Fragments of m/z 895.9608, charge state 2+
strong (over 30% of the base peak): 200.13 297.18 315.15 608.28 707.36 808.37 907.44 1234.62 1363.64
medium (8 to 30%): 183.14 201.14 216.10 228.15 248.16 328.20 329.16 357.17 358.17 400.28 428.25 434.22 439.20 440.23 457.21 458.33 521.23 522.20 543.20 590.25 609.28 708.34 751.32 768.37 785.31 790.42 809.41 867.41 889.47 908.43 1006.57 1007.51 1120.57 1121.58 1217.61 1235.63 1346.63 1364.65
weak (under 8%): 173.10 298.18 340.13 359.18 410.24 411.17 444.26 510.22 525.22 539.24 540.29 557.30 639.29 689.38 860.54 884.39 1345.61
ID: VTNIENNVVTVSSGETK
ID confidence: 0.99
Calculated monoisotopic mass: 1789.9058 Da
Error: +0.7 ppm
Share of listed intensity explained: 82%
Cleavages seen: 13 of 16
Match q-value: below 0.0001
Protein: NADH:ubiquinone reductase (non-electrogenic) (Tery_2062, Q113M1)
Protein's organism: Trichodesmium erythraeum
Identified fragments: a2 173.10; b2-18 183.14; b2 201.14; y2 248.16; b3-18 297.18; b3 315.15; a4 400.28; b4-18 410.24; b4-17 411.17; b4 428.25; y4 434.22; y5 521.23; y5+i 522.20; b5-18 539.24; b5-17 540.29; b5 557.30; y6-18 590.25; y6 608.28; y6+i 609.28; y7-18 689.38; y7 707.36; y7+i 708.34; b7-17 768.37; b7 785.31; y8-18 790.42; y8 808.37; y8+i 809.41; b8-17 867.41; b8 884.39; y9-18 889.47; y9 907.44; y9+i 908.43; y10 1006.57; y10+i 1007.51; y11 1120.57; y11+i 1121.58; y12-17 1217.61; y12 1234.62; y12+i 1235.63; y13-18 1345.61; y13-17 1346.63; y13 1363.64; y13+i 1364.65

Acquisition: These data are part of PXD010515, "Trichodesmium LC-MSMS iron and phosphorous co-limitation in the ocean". The sample originates from Trichodesmium erythraeum IMS101. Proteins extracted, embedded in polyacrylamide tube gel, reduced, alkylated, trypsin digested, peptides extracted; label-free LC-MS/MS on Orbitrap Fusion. Recorded for this sample: strain: IMS101. Cleaved with trypsin. Spectra were acquired on Orbitrap Fusion. Fragments were measured at unit resolution, so match them within 0.5 m/z.